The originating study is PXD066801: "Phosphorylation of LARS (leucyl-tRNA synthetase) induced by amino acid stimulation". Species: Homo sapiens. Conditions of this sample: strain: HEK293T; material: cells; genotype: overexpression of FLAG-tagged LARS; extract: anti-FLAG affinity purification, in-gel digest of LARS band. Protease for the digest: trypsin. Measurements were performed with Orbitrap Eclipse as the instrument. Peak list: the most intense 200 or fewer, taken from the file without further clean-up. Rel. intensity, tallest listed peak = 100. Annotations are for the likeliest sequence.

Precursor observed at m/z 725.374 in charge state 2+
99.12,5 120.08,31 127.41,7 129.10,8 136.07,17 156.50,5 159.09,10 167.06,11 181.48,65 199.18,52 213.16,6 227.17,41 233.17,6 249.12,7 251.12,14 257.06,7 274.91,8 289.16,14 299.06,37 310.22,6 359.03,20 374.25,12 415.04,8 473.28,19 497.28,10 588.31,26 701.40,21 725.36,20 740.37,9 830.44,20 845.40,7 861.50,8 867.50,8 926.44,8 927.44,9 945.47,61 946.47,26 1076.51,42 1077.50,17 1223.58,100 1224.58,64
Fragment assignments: 289.16 -> y3 +GGR, 473.28 -> y5 +AI, 588.31 -> y6 +D, 701.40 -> y7 +I, 830.44 -> y8 +E, 945.47 -> y9 +D, 1076.51 -> y10 +M, 1223.58 -> y11 +F, 227.17 -> b2 +II, 374.25 -> b3 +F, 199.18 -> a2, 120.08 -> imm. F, 946.47 -> y9 M+1, 1077.50 -> y10 M+1, 1224.58 -> y11 M+1
Top hit: IIFMDEIDAIGGR
P(correct): 99%
Molecular formula: C64H104N16O20S
Intensity explained: 63%
Bond coverage: 8 of 12
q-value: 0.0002
Protein: 26S proteasome regulatory subunit 10B (PSMC6, P62333)
Protein positions: 229-241
Species: Homo sapiens
Neutral mass: 1448.733 Da